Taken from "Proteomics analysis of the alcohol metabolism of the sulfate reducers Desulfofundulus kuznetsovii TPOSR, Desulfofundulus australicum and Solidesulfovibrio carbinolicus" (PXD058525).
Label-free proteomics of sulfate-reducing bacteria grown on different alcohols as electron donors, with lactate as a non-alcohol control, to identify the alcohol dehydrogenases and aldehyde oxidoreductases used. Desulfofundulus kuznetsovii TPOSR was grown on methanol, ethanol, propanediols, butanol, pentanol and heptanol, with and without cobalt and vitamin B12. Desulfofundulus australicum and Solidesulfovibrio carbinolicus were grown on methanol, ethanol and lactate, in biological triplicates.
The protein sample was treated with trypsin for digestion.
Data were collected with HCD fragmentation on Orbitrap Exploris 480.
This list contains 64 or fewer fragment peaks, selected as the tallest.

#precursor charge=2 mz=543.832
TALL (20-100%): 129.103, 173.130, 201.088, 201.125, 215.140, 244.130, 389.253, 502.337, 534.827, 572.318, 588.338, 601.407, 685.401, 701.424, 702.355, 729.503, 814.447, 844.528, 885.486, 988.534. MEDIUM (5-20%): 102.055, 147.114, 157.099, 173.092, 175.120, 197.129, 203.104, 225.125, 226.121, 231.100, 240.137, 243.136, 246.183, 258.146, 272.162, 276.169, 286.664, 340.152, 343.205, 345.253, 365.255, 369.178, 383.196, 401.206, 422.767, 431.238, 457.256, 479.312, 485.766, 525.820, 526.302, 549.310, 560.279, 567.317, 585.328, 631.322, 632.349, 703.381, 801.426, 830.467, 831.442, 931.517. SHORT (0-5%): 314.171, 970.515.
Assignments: 175.12 y1, 276.17 y2, 389.25 y3, 502.34 y4, 601.41 y5, 729.50 y6, 365.26 y6 2+, 844.53 y7, 422.77 y7 2+, 479.31 y8 2+, 243.14 b2, 585.33 b5, 225.13 b2-H2O, 340.15 b3-H2O, 567.32 b5-H2O, 102.06 a1, 215.14 a2, 534.83 parent-H2O 2+
Sequences that fit:
1) ELDKVILTR | 0.99
Molecular formula: C48H87N13O15 | Monoisotopic mass: 1085.6445 Da | Intensity explained: 39%
Likely interfering peptide: VGTELGADVVK/2 at m/z 544.31, with 147.11 y1, 157.10 b2, 246.18 y2, 258.15 b3, 345.25 y3, 588.34 y6, 701.42 y7, 830.47 y8, 931.52 y9, 988.53 y10